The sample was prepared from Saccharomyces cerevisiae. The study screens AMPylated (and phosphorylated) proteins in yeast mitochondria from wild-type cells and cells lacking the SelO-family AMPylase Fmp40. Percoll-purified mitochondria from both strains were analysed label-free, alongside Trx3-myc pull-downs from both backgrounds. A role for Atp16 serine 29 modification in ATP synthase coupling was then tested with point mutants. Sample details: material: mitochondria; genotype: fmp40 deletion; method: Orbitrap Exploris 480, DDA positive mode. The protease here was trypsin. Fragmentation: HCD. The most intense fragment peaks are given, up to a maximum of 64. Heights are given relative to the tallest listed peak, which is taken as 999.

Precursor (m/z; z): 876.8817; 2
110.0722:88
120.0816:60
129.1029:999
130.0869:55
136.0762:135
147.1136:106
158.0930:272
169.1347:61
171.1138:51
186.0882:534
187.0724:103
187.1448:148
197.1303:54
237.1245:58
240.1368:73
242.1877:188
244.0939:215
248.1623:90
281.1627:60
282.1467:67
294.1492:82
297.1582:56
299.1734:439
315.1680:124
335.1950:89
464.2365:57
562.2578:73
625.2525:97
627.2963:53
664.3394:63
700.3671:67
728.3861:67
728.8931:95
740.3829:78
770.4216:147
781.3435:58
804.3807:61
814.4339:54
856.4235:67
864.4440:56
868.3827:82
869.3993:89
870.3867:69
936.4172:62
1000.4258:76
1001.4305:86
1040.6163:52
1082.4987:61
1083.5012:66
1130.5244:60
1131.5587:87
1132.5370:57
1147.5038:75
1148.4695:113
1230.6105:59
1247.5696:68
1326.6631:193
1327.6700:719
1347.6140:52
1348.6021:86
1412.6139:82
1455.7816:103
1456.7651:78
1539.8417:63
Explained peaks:
mz,ion
147.1136,y1 +K
294.1492,y2 +M[Oxidation]
625.2525,y5 +TDD
781.3435,y7 +GV
868.3827,y8 +S
187.0724,b2 +GE
244.0939,b3 +G
129.1029,y1-H2O
130.0869,y1-NH3
804.3807,y8-CH4SO
120.0816,immonium F
136.0762,immonium Y
Candidates, best first:
1. GEGVTYFMSGVTDDM[Oxidation]K: 90%
Modifications: oxidation on M15; Precursor error: +6.0 ppm; Matched intensity: 26%; Bond coverage: 7 of 15; Protein match: Presequence protease, mitochondrial (CYM1, P32898); Precursor neutral mass: 1751.749 Da